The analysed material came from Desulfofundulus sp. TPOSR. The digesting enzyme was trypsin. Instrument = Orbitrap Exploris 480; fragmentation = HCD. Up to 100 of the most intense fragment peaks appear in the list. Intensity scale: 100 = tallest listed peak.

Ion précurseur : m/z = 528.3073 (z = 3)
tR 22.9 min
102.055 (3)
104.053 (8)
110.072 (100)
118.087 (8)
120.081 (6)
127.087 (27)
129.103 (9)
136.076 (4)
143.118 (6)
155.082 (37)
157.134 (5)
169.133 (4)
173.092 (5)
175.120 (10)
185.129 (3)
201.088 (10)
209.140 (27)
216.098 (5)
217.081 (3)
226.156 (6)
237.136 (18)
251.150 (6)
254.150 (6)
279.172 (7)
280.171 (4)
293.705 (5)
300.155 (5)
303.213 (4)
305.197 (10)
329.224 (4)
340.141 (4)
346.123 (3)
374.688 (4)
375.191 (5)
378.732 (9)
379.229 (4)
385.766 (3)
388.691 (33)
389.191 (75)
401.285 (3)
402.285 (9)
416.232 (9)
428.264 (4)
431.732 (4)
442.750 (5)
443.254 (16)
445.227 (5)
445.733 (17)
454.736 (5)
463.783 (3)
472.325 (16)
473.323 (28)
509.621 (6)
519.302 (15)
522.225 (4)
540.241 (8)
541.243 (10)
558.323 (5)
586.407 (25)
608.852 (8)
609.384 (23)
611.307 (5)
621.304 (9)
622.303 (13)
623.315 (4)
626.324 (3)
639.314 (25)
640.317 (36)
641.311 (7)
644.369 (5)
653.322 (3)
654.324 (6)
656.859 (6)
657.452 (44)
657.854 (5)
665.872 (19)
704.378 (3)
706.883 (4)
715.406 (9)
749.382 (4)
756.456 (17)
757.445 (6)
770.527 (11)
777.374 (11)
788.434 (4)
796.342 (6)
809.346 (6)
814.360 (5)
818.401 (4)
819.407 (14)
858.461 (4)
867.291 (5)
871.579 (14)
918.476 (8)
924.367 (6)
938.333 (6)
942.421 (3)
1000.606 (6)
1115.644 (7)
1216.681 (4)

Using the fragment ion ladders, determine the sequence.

The precursor sits at m/z 528.3073 with charge 3+, so the neutral mass is 1581.900 Da.

y-ion series, C-terminus onward, starting at 19.018 (water plus a proton):
y1 175.120: +156.102 = R
y2 303.213: +128.093 = K
y3 402.285: +99.072 = V
y4 473.323: +71.038 = A
y5 586.407: +113.084 = L/I
y6 657.452: +71.045 = A
y7 770.527: +113.075 = L/I
y8 871.579: +101.052 = T
y9 1000.606: +129.027 = E
The gap from the last y ion to the whole peptide (MH+) is 582.30, which corresponds to residues not identified by this step

Stepping through the b ions from the N-terminus, beginning from a proton (1.007):
b2 155.082: +154.075 = perhaps G + P (order unknown)
b3 254.150: +99.068 = V

Across the two ladders, b 254.150 to the complement of y 1000.606: 329.16 = residues not identified by this step

Combined: [154.075 Da]V[329.16 Da]ETLALAVKR. These steps give only the mass of each gap. Mass does not tell L from I, so L stands for either.

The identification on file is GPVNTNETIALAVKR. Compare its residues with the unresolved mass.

The gap of 154.075 is GP, calculated 154.074.
The gap of 329.16 is NTN, calculated 329.134.
Whole peptide: calculated 1581.884 Da, measured 1581.900.

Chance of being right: 0.99
Fragment annotation:
102.055 → E immonium
127.087 → a2
155.082 → b2
175.120 → y1
226.156 → a3
254.150 → b3
293.705 → y5(2+)
303.213 → y2
329.224 → y6(2+)
385.766 → y7(2+)
402.285 → y3
473.323 → y4
586.407 → y5
656.859 → y12-17(2+)
657.452 → y6
770.527 → y7
796.342 → b8-17
871.579 → y8
1000.606 → y9
Probably mixed in: EAVFHAILR, charge 2, m/z 528.31; its peaks: b2 201.088, b3 300.155, y3 401.285, y4 472.325, y5 609.384, y6 756.456